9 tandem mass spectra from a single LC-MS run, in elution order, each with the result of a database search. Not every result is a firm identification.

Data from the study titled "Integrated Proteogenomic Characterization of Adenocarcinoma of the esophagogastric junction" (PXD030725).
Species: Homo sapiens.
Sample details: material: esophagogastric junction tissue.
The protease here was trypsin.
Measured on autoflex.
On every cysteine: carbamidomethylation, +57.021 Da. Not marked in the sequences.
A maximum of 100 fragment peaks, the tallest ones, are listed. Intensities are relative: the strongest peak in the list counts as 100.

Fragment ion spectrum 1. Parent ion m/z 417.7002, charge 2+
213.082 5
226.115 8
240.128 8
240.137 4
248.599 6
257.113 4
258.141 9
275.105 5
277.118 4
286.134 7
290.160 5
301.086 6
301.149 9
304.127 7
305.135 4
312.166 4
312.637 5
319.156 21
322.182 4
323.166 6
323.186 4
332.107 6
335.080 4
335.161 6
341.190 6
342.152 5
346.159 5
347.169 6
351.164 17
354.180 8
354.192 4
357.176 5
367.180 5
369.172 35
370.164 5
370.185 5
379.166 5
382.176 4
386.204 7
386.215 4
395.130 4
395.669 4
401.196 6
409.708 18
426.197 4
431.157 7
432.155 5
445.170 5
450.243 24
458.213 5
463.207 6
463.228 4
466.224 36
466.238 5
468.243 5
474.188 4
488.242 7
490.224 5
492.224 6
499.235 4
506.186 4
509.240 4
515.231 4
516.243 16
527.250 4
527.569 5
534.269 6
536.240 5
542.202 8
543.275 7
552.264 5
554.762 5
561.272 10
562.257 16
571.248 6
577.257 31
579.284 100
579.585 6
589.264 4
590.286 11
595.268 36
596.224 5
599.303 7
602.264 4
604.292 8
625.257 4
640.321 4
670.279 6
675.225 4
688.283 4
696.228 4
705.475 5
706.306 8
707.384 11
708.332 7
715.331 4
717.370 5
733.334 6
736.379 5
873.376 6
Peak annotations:
- y_3 +GDK, 319.156
- y_4 +F, 466.224
- y_5 +E, 595.268
- b_2 +E(-h2o)K, 240.137
- b_3 +E, 369.172
- b_4 +F, 516.243
- b_6 +GD, 688.283
- y_3-H2O, 301.149
- y_5-H2O, 577.257
- b_3-H2O, 351.164
- b_6-H2O, 670.279
- a_4, 488.242
Possible sequences:
#1 E(-h2o)KEFGDK (medium)
#2 EKE(-h2o)FGDK (very low)
Protein: Peroxiredoxin-like 2A (PRXL2A, Q9BRX8)
Species: Homo sapiens

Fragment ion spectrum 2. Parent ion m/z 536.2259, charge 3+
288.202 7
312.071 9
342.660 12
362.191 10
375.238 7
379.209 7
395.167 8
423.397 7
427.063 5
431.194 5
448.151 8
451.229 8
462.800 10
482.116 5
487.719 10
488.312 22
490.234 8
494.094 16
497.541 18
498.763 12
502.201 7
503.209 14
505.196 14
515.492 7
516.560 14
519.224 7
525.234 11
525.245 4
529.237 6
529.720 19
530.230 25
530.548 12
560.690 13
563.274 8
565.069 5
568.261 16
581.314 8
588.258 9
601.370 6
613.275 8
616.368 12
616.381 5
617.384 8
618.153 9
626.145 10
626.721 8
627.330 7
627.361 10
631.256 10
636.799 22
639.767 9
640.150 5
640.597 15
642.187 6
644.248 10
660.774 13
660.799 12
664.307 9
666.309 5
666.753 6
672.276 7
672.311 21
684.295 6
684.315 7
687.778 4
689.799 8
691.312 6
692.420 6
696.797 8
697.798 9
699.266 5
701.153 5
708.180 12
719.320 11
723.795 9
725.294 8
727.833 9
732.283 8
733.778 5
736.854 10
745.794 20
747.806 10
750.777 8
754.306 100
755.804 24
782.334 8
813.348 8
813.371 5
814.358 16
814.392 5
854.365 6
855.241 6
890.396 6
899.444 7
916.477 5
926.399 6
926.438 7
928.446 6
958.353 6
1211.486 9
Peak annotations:
- y_2 +LR, 288.202
- y_3 +S, 375.238
- y_4 +L, 488.312
- y_5 +Q, 616.381
- y_8^2 +NEH, 498.763
- y_10^2 +D(ca)E, 639.767
- y_11^2 +N, 696.797
- y_12^2 +D, 754.306
- y_12^3, 503.209
- b_4, 482.116
- y_10-NH3^2, 631.256
- y_11-H2O^2, 687.778
- y_12-NH3^2, 745.794
- b_6-NH3, 708.180
- precursor-H2O^3, 530.230
- precursor-NH3^3, 530.548
- int. HQL, 379.209
- int. EHQ, 395.167
Possible sequences:
#1 VDNDENEHQLSLR with a calcium ion in place of two protons (+37.947 Da) (unlocalised) (fairly high)
Protein: Nucleophosmin (NPM1, P06748)
Species: Homo sapiens

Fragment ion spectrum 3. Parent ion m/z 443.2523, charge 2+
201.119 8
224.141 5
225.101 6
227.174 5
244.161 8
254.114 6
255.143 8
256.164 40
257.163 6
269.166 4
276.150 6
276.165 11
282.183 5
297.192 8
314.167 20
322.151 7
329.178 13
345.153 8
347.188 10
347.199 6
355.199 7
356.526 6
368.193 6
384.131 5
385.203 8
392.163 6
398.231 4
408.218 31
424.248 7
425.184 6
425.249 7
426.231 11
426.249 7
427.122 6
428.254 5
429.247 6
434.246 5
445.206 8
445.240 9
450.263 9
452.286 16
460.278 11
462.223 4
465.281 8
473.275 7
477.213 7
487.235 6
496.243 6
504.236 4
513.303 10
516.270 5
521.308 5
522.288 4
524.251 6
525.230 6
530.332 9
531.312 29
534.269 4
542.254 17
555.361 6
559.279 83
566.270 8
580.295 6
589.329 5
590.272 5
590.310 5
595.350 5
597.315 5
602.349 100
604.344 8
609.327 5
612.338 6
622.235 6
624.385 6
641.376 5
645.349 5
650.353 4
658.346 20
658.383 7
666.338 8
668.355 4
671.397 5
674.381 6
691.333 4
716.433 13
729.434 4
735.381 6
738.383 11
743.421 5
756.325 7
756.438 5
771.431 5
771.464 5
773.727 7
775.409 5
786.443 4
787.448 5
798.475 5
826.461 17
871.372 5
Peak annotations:
- y_3 +EAK, 347.188
- y_4 +L, 460.278
- y_5 +A, 531.312
- y_6 +A, 602.349
- y_8 +T(-h2o)I, 798.475
- b_4, 355.199
- b_5 +A, 426.231
- b_7 +LE, 668.355
- y_3-H2O, 329.178
- y_5-H2O, 513.303
- b_5-H2O, 408.218
- b_6-H2O, 521.308
- b_7-H2O, 650.353
- a_3, 256.164
- precursor-H2O^2, 434.246
Possible sequences:
#1 ST(-h2o)IAALEAK (medium)
#2 S(-h2o)TIAALEAK (very low)
Protein: Myosin-11 (MYH11, P35749)
Species: Homo sapiens

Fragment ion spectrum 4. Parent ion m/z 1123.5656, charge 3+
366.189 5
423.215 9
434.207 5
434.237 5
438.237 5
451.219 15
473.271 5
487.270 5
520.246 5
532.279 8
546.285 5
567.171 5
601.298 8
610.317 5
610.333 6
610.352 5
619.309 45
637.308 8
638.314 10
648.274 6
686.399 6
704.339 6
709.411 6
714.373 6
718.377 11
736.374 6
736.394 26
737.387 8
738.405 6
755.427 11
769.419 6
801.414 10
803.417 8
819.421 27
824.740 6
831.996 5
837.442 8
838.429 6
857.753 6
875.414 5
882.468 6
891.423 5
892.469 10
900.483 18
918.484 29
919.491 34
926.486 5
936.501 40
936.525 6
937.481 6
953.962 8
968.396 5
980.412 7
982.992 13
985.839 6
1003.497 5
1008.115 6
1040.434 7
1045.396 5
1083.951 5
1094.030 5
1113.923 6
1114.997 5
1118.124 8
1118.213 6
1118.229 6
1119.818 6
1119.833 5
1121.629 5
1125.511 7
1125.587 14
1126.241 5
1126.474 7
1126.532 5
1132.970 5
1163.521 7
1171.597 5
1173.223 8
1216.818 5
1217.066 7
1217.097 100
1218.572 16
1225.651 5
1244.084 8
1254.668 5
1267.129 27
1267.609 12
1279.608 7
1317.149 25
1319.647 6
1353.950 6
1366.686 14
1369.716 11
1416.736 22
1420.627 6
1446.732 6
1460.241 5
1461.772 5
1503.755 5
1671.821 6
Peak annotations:
- y_25^2, 1369.716
- y_27^2 +PG, 1446.732
- y_28^2 +N, 1503.755
- b_24^2, 1267.129
- y_6-H2O, 704.339
Possible sequences:
#1 ITFNPGCVVIDGM(ox)PPGVVFKAPGYLEISSMR at M+1 (very low)
#2 ITFNPGCVVIDGMPP(ox)GVVFKAPGYLEISSMR at M+1 (very low)
#3 ITFNPGCVVIDGMPPGVVFKAP(ox)GYLEISSMR at M+1 (very low)
#4 ITFNP(ox)GCVVIDGMPPGVVFKAPGYLEISSMR at M+1 (very low)

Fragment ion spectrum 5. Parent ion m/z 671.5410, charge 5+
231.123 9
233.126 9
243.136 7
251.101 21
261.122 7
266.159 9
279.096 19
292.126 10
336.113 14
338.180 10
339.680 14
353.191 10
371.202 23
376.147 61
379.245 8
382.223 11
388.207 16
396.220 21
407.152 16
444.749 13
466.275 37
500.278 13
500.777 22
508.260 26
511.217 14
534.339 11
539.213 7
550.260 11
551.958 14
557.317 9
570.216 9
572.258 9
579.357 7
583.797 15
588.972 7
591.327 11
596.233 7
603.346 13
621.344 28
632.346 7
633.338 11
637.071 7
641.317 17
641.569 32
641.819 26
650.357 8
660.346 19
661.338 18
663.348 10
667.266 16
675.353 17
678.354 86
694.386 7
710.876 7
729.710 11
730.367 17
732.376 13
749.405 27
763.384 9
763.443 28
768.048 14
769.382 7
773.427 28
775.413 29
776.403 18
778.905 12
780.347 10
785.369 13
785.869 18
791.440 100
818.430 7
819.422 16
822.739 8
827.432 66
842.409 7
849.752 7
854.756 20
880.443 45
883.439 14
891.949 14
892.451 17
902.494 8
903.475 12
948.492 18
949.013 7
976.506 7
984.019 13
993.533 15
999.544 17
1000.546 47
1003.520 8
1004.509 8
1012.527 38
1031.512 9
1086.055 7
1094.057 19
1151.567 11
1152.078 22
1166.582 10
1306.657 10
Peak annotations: no assignments
Possible sequences: no reliable match

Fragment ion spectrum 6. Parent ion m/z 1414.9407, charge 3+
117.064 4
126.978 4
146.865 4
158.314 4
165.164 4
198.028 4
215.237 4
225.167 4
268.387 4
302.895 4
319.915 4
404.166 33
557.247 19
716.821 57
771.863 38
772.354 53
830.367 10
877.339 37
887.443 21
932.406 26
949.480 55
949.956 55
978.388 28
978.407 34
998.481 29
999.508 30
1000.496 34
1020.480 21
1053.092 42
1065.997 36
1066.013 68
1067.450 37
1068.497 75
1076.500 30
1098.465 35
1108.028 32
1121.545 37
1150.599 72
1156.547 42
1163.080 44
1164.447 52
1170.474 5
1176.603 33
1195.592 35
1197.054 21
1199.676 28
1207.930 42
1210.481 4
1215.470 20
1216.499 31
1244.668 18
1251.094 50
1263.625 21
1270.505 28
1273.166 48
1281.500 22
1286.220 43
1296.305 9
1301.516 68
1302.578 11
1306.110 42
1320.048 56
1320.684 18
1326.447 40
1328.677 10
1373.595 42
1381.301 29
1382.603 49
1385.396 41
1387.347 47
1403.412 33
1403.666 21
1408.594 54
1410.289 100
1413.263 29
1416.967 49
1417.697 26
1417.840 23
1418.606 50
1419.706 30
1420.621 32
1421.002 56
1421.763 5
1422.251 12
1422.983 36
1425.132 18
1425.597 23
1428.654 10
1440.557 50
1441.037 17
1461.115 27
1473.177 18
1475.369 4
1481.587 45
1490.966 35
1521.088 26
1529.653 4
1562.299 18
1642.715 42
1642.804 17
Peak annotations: no assignments
Possible sequences: no confident match

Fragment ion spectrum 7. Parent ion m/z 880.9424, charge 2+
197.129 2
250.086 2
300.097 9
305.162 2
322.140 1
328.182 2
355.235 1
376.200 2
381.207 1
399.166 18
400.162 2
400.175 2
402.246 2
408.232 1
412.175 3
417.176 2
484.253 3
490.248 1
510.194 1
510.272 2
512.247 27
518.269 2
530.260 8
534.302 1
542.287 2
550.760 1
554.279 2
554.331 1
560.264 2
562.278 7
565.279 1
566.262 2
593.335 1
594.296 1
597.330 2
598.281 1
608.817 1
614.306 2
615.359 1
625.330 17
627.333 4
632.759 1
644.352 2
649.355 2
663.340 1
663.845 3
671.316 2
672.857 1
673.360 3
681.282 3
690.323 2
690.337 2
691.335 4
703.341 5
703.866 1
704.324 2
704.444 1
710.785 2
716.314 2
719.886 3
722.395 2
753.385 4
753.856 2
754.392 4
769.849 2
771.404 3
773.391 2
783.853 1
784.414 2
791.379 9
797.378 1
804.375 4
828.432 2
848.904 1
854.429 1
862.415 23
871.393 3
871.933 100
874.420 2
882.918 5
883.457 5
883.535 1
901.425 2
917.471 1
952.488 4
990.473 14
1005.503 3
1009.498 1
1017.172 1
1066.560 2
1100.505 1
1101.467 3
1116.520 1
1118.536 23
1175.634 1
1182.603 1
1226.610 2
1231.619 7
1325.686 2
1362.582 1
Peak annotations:
- y_3 +LNR, 402.246
- y_4 +C, 562.278
- y_5 +Q, 690.337
- y_6 +T, 791.379
- y_7 +A, 862.415
- y_8 +Q, 990.473
- y_9 +Q, 1118.536
- y_10 +I, 1231.619
- y_11^2 +L, 672.857
- y_12^2 +V, 722.395
- b_3 +W(ox)DV, 417.176
- b_4 +L, 530.260
- b_6 +IQ, 771.404
- y_9-H2O, 1100.505
- y_9-H2O^2, 550.760
- y_11-H2O^2, 663.845
- b_2-H2O, 300.097
- b_3-H2O, 399.166
- b_4-H2O, 512.247
- b_5-H2O, 625.330
- b_6-H2O, 753.385
- b_8-H2O, 952.488
- precursor-H2O^2, 871.933
- int. LIQ, 355.235
Possible sequences:
#1 W(ox)DVLIQQATQCLNR (medium)

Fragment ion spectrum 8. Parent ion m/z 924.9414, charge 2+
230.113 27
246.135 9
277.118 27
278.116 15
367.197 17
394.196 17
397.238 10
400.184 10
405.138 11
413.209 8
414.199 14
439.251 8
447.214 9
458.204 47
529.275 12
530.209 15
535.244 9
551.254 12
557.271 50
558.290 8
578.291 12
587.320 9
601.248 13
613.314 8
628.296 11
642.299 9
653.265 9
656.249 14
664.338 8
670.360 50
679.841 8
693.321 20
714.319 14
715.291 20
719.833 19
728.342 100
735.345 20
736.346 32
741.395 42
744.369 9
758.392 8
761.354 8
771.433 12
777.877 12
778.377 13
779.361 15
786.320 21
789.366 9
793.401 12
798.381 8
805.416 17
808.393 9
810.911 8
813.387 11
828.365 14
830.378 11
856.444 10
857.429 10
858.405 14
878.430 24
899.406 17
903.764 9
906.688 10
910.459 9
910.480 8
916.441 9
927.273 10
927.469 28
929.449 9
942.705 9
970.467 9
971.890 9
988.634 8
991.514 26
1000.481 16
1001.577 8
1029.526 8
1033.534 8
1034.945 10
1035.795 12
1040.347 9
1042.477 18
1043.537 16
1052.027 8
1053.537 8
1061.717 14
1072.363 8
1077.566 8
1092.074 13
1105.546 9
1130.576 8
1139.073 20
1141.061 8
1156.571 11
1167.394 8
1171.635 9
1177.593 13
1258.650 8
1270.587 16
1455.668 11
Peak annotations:
- y_3 +VEF, 394.196
- b_4, 458.204
- b_5 +V, 557.271
- b_6 +L, 670.360
- b_7 +A, 741.395
- b_9 +DA, 927.469
- b_10 +D, 1042.477
- b_12 +LD, 1270.587
- b_14 +NA, 1455.668
- y_2-H2O, 277.118
- y_4-H2O, 447.214
- y_7-H2O, 789.366
- a_5, 529.275
- int. LDNA, 414.199
Possible sequences:
#1 SPCIVLADADLDNAVEF (high)
Monoisotopic mass: 1847.8611 Da
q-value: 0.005
Protein: Aldehyde dehydrogenase 1A1 (ALDH1A1, P00352)
Species: Homo sapiens
Order not shown by the fragments: S1-I4, D8-A9, L11-D12, N13-A14, V15-F17

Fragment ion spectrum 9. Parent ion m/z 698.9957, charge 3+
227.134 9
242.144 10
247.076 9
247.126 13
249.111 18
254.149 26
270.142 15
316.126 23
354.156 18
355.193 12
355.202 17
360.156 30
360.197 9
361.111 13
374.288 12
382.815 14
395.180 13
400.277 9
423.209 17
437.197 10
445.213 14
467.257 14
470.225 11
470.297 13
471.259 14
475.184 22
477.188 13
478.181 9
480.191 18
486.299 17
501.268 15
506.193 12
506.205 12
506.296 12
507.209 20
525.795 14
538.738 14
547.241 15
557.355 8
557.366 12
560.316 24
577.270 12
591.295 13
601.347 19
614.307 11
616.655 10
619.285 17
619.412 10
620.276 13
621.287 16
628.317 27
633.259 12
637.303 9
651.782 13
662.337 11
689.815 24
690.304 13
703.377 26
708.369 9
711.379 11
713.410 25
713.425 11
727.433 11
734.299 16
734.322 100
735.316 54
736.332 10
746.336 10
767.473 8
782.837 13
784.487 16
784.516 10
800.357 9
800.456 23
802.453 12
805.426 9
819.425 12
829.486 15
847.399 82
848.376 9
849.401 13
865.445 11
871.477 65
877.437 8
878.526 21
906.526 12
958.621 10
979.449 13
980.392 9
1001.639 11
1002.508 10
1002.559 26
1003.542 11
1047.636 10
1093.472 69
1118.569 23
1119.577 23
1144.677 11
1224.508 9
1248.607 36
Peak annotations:
- y_6, 713.425
- y_7 +S, 800.456
- y_8 +A, 871.477
- y_11 +MDM, 1248.607
- b_6, 637.303
- b_7 +D(-h2o), 734.322
- b_8 +L, 847.399
- b_10 +MD, 1093.472
- b_11 +M, 1224.508
- y_3-NH3, 355.193
- b_5-H2O, 506.205
- b_6-H2O, 619.285
Possible sequences:
#1 M(ox)FTAGID(-h2o)LMDMASDILQPK (very low)
#2 M(ox)FT(-h2o)AGIDLMDMASDILQPK (very low)